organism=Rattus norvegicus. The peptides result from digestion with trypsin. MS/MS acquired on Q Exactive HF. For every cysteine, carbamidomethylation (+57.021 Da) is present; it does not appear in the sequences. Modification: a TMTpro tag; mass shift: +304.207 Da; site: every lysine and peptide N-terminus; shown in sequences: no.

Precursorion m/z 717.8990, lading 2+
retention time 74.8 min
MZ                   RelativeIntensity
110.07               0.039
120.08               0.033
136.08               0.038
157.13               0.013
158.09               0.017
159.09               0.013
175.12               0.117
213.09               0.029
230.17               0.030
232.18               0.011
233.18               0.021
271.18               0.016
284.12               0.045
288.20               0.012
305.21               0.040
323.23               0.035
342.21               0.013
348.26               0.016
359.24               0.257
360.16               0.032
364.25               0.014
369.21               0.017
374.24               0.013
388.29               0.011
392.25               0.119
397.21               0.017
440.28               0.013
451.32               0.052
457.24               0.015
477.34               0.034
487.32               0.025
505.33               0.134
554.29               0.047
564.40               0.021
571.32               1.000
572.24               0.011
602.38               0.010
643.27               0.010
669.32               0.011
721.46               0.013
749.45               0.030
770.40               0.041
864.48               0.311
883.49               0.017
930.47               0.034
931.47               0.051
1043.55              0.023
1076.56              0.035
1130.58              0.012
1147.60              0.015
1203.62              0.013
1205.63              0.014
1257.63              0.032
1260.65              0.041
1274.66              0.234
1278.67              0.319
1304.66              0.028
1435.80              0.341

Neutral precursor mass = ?
Result 1433.783 Da; calc: (m/z − 1.00728) × 2.

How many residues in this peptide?
Residues: 10.

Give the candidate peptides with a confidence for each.
1. SLPFDPDAIR: firm

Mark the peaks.
120.08 imm. F
158.09 y_1-NH3
175.12 y_1
213.09 int DP
271.18 y_2-NH3
284.12 int PDA
288.20 y_2
305.21 whole tag
342.21 y_3-NH3
359.24 y_3
360.16 int PFD
364.25 a_1
392.25 b_1
397.21 int PDAI
457.24 y_4-NH3
477.34 a_2
487.32 b_2-H2O
505.33 b_2
554.29 y_5-NH3
571.32 y_5
602.38 b_3
643.27 int PFDPDA
669.32 y_6-NH3
721.46 a_4
749.45 b_4
864.48 b_5
930.47 y_8
1043.55 y_9
1076.56 b_7
1147.60 b_8

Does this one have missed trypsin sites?
Zero.

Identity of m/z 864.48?
Ion b_5 is the peak at m/z 864.48: the first 5 residues (SLPFD), charge 1+.

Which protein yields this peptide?
BMP/retinoic acid-inducible neural-specific protein 2 (Brinp2, Q8K1M8), residues 689 to 698.